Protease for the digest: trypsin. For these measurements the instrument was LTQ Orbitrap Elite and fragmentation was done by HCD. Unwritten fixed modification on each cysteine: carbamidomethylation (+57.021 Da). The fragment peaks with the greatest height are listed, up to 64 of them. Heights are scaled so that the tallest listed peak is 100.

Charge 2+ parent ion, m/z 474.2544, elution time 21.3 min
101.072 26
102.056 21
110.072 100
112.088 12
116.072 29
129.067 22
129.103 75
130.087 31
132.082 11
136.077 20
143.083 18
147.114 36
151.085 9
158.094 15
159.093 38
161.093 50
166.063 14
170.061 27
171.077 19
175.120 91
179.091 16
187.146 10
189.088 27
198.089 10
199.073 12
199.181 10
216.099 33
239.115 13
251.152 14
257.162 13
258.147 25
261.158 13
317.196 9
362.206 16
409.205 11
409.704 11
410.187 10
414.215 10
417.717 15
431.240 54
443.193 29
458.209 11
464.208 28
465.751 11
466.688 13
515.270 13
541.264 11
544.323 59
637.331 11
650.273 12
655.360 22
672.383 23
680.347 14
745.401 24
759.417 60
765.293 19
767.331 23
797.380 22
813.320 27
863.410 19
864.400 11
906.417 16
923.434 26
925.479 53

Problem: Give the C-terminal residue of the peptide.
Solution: Arginine, written R.

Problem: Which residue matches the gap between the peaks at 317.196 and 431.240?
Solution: gap=114.044; residue=asparagine (N); residue mass=114.043

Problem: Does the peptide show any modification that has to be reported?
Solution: No.

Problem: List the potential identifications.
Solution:
* TSSQLNAAR [high]

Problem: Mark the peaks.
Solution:
101.072 → immonium Q
112.088 → immonium R-NH3
158.094 → y1-NH3
161.093 → a2
171.077 → b2-H2O
175.120 → y1
189.088 → b2
317.196 → y3
414.215 → y4-NH3
431.240 → y4
544.323 → y5
655.360 → y6-NH3
672.383 → y6
759.417 → y7

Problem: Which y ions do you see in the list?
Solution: y1, y3, y4, y5, y6 and y7.

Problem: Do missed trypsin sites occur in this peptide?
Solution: The peptide contains none.